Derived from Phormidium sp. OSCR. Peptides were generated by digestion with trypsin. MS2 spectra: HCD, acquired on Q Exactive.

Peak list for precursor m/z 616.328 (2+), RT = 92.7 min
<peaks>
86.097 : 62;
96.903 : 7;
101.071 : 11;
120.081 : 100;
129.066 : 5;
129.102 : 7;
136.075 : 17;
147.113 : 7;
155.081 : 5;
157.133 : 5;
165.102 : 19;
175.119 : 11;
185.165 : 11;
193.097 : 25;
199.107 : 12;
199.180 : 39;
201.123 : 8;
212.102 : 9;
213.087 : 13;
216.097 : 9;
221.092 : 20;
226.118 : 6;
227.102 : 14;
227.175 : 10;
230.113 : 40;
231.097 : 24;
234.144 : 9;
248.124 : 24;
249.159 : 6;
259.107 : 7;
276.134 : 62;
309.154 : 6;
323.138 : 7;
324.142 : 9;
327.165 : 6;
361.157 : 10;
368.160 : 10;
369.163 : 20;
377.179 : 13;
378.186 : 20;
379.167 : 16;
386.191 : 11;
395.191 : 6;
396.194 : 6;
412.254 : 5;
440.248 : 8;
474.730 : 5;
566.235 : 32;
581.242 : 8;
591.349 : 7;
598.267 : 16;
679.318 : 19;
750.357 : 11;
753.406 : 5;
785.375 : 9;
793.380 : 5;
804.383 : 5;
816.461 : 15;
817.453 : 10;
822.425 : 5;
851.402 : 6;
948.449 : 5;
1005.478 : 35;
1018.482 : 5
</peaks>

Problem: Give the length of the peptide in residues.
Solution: 12 residues in total.

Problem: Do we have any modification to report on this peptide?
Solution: Yes, the following: carbamidomethylation on C11.

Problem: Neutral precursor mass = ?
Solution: Neutral mass = 2 × (m/z − 1.00728) = 1230.641 Da.

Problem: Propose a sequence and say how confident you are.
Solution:
1) IIGPTAIGSSC[Carbamidomethyl]R | almost certain

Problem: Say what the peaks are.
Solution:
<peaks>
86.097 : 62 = imm. L/I;
96.903 : 7 = ?;
101.071 : 11 = ?;
120.081 : 100 = ?;
129.066 : 5 = ?;
129.102 : 7 = ?;
136.075 : 17 = ?;
147.113 : 7 = ?;
155.081 : 5 = ?;
157.133 : 5 = ?;
165.102 : 19 = ?;
175.119 : 11 = y1;
185.165 : 11 = ?;
193.097 : 25 = ?;
199.107 : 12 = ?;
199.180 : 39 = a2;
201.123 : 8 = ?;
212.102 : 9 = ?;
213.087 : 13 = ?;
216.097 : 9 = ?;
221.092 : 20 = ?;
226.118 : 6 = ?;
227.102 : 14 = ?;
227.175 : 10 = b2;
230.113 : 40 = ?;
231.097 : 24 = ?;
234.144 : 9 = ?;
248.124 : 24 = ?;
249.159 : 6 = ?;
259.107 : 7 = ?;
276.134 : 62 = ?;
309.154 : 6 = ?;
323.138 : 7 = ?;
324.142 : 9 = ?;
327.165 : 6 = internal GPTA;
361.157 : 10 = ?;
368.160 : 10 = ?;
369.163 : 20 = ?;
377.179 : 13 = ?;
378.186 : 20 = ?;
379.167 : 16 = ?;
386.191 : 11 = ?;
395.191 : 6 = ?;
396.194 : 6 = ?;
412.254 : 5 = ?;
440.248 : 8 = internal PTAIG;
474.730 : 5 = y9++;
566.235 : 32 = y5;
581.242 : 8 = ?;
591.349 : 7 = ?;
598.267 : 16 = ?;
679.318 : 19 = y6;
750.357 : 11 = y7;
753.406 : 5 = ?;
785.375 : 9 = ?;
793.380 : 5 = ?;
804.383 : 5 = ?;
816.461 : 15 = ?;
817.453 : 10 = ?;
822.425 : 5 = ?;
851.402 : 6 = y8;
948.449 : 5 = y9;
1005.478 : 35 = y10;
1018.482 : 5 = ?
</peaks>

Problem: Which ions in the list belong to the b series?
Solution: b2.